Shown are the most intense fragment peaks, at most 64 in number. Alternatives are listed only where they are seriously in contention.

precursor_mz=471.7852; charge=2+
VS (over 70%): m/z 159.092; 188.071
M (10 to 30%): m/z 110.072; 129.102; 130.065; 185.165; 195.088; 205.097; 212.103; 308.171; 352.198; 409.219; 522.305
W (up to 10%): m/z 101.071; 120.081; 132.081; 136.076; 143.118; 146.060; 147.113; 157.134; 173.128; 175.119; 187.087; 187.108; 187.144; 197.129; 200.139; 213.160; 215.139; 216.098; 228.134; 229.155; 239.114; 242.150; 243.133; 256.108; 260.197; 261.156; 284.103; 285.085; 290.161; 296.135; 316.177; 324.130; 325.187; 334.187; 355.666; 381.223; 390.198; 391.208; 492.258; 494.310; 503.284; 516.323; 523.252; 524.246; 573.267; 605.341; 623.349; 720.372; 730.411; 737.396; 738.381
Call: VINLIEGGK (90%)
Modifications: none
Elemental formula: C42H75N11O13
Theoretical neutral mass: 941.5546 Da
Explained intensity: 12%
Backbone bonds with an ion: 5 of 8
Protein: E3 ubiquitin-protein ligase TOM1 (TOM1, Q03280)
Protein positions: 3080-3088
Observed mass: 941.556 Da
Marked peaks: a(2) 185.165; y(1)-H2O 129.102; y(7) 730.411; b(2) 213.160; y(4)-NH3^2 187.087; y(1) 147.113; y(3) 261.156; y(4) 390.198; y(5) 503.284; y(2)-NH3 187.108

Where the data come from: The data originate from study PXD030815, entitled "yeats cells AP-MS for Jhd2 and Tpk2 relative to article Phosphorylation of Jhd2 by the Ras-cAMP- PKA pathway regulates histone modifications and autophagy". Organism(s): Saccharomyces cerevisiae. Sample details: material: affinity-purified protein complexes from cell lysate; medium: YPD rich medium; time: grown to OD600 1.0; extract: anti-FLAG or IgG bead affinity purification, on-bead trypsin digest. Cleaved with trypsin. Spectra were acquired by HCD fragmentation; the instrument was Q Exactive HF.